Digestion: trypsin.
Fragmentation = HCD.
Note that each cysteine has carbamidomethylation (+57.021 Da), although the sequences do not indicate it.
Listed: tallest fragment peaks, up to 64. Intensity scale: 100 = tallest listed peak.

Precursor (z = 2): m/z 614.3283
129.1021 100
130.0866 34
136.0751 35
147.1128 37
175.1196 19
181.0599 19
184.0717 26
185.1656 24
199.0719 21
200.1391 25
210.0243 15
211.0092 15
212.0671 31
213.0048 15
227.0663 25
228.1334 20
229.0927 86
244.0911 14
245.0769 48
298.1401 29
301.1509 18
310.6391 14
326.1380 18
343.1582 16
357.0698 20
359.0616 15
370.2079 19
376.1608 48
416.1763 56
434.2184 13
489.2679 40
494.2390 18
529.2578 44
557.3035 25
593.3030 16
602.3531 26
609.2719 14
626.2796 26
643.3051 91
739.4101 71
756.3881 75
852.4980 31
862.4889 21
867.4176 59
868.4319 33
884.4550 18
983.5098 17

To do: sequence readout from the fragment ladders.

The precursor at m/z 614.3283, charge 2+, has a neutral mass of 1226.642 Da.

y series, C-terminal residue first, counted from water plus a proton (19.018):
y1 147.1128: +128.0950 = K
y? 489.2679: +342.1551 = an unresolved gap
y? 602.3531: +113.0852 = L/I
y? 739.4101: +137.0570 = H
y? 852.4980: +113.0879 = L/I
End of the y ladder to MH+: 375.15 = an unresolved gap

Here is the b series, read from the N-terminus and starting from a proton (1.007):
b2 229.0927: +228.0854 = a gap (could be M + P, or N + N, in either order)
b3 376.1608: +147.0681 = F
b? 868.4319: +492.2711 = an unresolved gap
Spacing between the final b ion and MH+ minus water: 341.21 = an unresolved gap

Between the cleavages of b 868.4319 and y 489.2679, by the precursor mass: 129.04 = E
Between the cleavages of b 868.4319 and y 147.1128, by the precursor mass: 213.11 = a gap (could be G + R, or N + V, in either order)

Reading, N- to C-terminus: {228.0854}FLHLE{213.11}K (unresolved stretches are given as masses). L = Leu or Ile.

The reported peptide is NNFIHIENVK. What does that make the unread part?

- NN: calculated 228.086, observed 228.0854
- NV: calculated 213.111, observed 213.11
The peptide's calculated mass is 1226.641 Da.

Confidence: 99%
Peak labels:
147.1128: y1
489.2679: y4
602.3531: y5
739.4101: y6
370.2079: y6^2+
852.4980: y7
557.3035: y9^2+
229.0927: b2
376.1608: b3
868.4319: b7
129.1021: y1-H2O
130.0866: y1-NH3
212.0671: b2-NH3
609.2719: b5-NH3
494.2390: int(HIEN)